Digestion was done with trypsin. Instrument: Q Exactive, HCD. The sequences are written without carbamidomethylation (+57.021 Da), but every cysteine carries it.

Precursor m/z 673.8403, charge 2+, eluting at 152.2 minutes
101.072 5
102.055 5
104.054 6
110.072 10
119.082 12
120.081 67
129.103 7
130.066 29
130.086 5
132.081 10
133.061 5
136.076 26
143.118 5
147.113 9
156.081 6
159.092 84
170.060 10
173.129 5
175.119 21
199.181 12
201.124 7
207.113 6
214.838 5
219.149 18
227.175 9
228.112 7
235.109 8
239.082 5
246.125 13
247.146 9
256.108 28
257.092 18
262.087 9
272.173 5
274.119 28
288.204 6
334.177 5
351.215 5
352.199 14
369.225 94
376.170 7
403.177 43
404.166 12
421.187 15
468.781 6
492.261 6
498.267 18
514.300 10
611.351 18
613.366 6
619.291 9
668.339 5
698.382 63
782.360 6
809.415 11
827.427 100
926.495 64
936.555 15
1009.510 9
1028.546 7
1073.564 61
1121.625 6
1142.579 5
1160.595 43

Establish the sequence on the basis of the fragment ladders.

Precursor m/z = 673.8403, charge = 2+, neutral mass = 1345.666 Da.

Beginning at water plus a proton (19.018), read the y ions from the C-terminus:
y1 175.119: +156.101 = R
y2 272.173: +97.054 = P
y3 369.225: +97.052 = P
y4 498.267: +129.042 = E
y5 611.351: +113.084 = L/I
y6 698.382: +87.031 = S
y7 827.427: +129.045 = E
y8 926.495: +99.068 = V
y9 1073.564: +147.069 = F
y10 1160.595: +87.031 = S
Gap from the last y ion to MH+: 186.08 = W

b series, N-terminal end first, starting from the mass of a proton (1.007):
b2 274.119: +273.112 = a gap that fits C(+57.02) + L/I, or S + W (order open)
b3 421.187: +147.068 = F

So the match is WSFVESLEPPR, and its mass works out to 1345.667 Da. Telling L from I takes more than these masses.

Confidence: 99%
Peak assignments: 102.055 -> Imm-E | 120.081 -> Imm-F | 159.092 -> Imm-W | 173.129 -> internal-SL-CO | 175.119 -> y1 | 201.124 -> internal-SL | 207.113 -> internal-SF-CO | 219.149 -> internal-FV-CO | 235.109 -> internal-SF | 246.125 -> a2 | 247.146 -> internal-FV | 256.108 -> b2-H2O | 272.173 -> y2 | 274.119 -> b2 | 334.177 -> internal-SFV | 351.215 -> y3-H2O | 352.199 -> y3-NH3 | 369.225 -> y3 | 403.177 -> b3-H2O | 421.187 -> b3 | 498.267 -> y4 | 611.351 -> y5 | 698.382 -> y6 | 809.415 -> y7-H2O | 827.427 -> y7 | 926.495 -> y8 | 1073.564 -> y9 | 1142.579 -> y10-H2O | 1160.595 -> y10